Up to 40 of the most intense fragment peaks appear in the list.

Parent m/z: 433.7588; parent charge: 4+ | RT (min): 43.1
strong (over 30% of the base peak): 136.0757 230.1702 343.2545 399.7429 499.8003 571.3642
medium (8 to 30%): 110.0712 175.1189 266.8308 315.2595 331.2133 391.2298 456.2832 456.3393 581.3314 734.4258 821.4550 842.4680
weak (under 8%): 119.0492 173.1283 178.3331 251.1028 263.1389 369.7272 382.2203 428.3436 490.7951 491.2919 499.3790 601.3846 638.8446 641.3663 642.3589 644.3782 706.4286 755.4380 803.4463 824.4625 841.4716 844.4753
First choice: (tmt)-LLDYSLHK(tmt)ER - almost certain, 99%
Calculated mass: 1731.0085 Da
Error: -1.4 ppm
Share of listed intensity explained: 88%
Cleavages seen: 8 of 9
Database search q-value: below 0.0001
Taxon: Homo sapiens
Precursor neutral mass: 1731.006 Da
Order not shown by the fragments: K8-E9
What each peak is: 110.07 -> immonium H | 136.08 -> immonium Y | 175.12 -> y1 | 230.17 -> cleaved tag | 251.10 -> internal YS | 266.83 -> y4^3+ | 315.26 -> a1 | 331.21 -> y3^2+ | 343.25 -> b1 | 391.23 -> y4-17^2+ | 399.74 -> y4^2+ | 428.34 -> a2 | 456.28 -> y5^2+ | 456.34 -> b2 | 490.80 -> y6-18^2+ | 491.29 -> y6-17^2+ | 499.80 -> y6^2+ | 571.36 -> b3 | 581.33 -> y7^2+ | 638.84 -> y8^2+ | 706.43 -> a4 | 734.43 -> b4 | 803.45 -> b5-18 | 821.46 -> b5

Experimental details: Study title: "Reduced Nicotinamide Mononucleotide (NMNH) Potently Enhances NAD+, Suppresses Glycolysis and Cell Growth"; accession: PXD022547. Sample source (organism): Homo sapiens. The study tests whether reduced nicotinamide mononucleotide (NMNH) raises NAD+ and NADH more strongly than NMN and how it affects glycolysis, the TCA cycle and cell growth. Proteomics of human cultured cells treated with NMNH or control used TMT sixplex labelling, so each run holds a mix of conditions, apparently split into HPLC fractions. The sample: material: cultured cells. Proteolysis: trypsin. The measurements used Orbitrap Fusion Lumos as the mass spectrometer and HCD for fragmentation.